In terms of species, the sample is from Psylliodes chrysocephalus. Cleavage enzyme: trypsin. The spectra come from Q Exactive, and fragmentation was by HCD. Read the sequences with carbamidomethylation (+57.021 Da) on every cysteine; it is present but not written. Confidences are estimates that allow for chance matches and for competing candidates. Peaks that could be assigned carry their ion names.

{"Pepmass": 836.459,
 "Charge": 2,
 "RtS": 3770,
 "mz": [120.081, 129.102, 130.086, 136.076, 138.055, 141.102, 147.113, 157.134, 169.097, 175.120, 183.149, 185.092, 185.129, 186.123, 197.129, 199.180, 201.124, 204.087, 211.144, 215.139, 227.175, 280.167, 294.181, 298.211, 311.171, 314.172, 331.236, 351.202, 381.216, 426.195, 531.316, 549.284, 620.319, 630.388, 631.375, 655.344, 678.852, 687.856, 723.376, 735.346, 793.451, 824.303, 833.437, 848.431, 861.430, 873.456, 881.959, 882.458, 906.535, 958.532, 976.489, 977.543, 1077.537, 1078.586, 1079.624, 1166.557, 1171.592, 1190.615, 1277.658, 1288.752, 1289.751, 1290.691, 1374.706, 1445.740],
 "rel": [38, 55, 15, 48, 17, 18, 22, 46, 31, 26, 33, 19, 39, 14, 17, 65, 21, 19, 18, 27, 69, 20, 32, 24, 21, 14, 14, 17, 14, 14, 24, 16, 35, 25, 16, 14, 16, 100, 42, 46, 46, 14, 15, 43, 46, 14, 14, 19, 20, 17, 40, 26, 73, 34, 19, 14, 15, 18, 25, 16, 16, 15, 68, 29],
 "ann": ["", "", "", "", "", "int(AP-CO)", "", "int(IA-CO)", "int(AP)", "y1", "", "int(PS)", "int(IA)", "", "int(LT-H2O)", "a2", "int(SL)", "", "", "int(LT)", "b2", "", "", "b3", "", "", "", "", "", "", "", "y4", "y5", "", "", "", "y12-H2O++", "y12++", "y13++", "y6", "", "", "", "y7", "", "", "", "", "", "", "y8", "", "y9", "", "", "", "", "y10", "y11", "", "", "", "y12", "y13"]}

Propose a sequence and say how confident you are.
IIAPSLTQIDATLCR
Reliability: very high
Alternatives: n/a